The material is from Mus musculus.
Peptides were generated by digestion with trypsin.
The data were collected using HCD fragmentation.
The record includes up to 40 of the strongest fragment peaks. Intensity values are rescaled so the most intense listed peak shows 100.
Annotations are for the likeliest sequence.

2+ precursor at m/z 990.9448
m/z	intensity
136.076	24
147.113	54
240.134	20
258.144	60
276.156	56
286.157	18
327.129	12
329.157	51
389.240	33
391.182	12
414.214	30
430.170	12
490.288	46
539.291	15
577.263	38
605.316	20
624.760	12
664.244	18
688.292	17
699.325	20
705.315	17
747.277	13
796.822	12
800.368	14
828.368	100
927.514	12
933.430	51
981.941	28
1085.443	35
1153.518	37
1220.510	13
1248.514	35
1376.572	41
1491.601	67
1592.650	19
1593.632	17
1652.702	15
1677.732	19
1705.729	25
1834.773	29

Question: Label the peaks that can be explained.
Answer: 147.11 -> y1 +K; 276.16 -> y2 +E; 389.24 -> y3 +L; 490.29 -> y4 +T; 605.32 -> y5 +D; 1153.52 -> y9; 577.26 -> y9++; 933.43 -> y15++; 329.16 -> b3 +DGR; 539.29 -> b5 +PL; 699.33 -> b6 +C[+57.0215]; 828.37 -> b7 +E; 1085.44 -> b9 +PC[+57.0215]; 1248.51 -> b10 +Y; 624.76 -> b10++; 1376.57 -> b11 +Q; 1491.60 -> b12 +D; 1592.65 -> b13 +T; 796.82 -> b13++; 1705.73 -> b14 +L; 1834.77 -> b15 +E; 258.14 -> y2-H2O; 800.37 -> a7; 1677.73 -> a14; 981.94 -> parent-H2O++; 664.24 -> internal PC[+57.0215]YQD; 136.08 -> imm Y

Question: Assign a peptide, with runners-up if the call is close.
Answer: DGRPLC[+57.0215]EPC[+57.0215]YQDTLEK
Match confidence: very strong, 99%

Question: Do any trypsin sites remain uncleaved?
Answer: Missed sites: 0.

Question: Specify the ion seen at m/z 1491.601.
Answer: m/z: 1491.601 | Ion: b12 | Description: the first 12 residues (DGRPLCEPCYQD), charge 1+

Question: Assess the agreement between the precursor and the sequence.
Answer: theoretical_mz=990.9431; error=+1.7 ppm.